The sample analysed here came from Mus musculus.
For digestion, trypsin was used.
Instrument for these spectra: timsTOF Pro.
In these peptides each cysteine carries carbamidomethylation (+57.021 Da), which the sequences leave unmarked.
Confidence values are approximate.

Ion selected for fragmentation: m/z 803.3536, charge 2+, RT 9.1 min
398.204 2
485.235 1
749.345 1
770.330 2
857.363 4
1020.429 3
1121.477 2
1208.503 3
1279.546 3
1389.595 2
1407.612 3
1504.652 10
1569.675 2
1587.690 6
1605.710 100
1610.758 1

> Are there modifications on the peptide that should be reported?
No, none to report.

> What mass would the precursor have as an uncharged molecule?
The calculation (m/z − 1.00728) × 2 returns 1604.693 Da.

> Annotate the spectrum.
b(4) at 398.204, b(5) at 485.235, b(7) at 749.345, y(6) at 770.330, y(7) at 857.363, y(8) at 1020.429, y(9) at 1121.477, y(10) at 1208.503, y(11) at 1279.546, y(12)-H2O at 1389.595, y(12) at 1407.612, y(13) at 1504.652, p at 1605.710

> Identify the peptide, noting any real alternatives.
TPQASTYSYETSDR
Chance of being right: 99%

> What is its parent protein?
Microtubule-associated protein 1B (Map1b, P14873), residues 2047 to 2060.

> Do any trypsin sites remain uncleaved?
It has none.

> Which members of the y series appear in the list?
y6, y7, y8, y9, y10, y11, y12 and y13.

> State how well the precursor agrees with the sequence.
Calculation gives m/z 803.3550, hence an error of -1.7 ppm.